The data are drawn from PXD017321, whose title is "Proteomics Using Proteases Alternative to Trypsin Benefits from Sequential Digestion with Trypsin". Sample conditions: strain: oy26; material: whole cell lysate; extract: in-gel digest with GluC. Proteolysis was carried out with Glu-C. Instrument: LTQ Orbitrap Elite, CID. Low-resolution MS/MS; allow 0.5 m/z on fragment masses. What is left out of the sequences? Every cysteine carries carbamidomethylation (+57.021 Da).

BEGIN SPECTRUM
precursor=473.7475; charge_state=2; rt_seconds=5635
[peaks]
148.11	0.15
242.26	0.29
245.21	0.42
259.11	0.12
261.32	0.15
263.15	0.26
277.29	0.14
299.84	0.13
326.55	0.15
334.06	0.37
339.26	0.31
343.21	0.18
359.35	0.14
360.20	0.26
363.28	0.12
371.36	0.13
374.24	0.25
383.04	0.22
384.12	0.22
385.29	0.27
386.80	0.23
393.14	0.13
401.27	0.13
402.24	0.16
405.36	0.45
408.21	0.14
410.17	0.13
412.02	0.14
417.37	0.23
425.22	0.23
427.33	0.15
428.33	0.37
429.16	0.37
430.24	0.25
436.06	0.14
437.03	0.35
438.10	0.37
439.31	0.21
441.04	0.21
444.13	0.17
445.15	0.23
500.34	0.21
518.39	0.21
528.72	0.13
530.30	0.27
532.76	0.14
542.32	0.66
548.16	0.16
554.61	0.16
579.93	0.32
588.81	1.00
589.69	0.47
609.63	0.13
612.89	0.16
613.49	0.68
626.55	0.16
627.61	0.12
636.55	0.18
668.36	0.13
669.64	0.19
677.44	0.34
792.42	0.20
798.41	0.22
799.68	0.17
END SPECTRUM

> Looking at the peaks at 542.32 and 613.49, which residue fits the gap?
The step is 71.17; alanine (A) has residue mass 71.04 and matches it.

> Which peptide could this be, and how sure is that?
FAPIIAADE (98%)

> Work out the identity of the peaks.
- y_1, 148.11
- y_2, 263.15
- y_3, 334.06
- y_4, 405.36
- y_5, 518.39
- b_5, 542.32
- b_6, 613.49

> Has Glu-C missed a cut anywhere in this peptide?
None.

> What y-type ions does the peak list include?
y1, y2, y3, y4 and y5.

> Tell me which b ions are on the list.
b5 and b6.

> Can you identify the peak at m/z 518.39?
You are looking at y_5 at m/z 518.39, which corresponds to the last 5 residues (IAADE), charge 1+.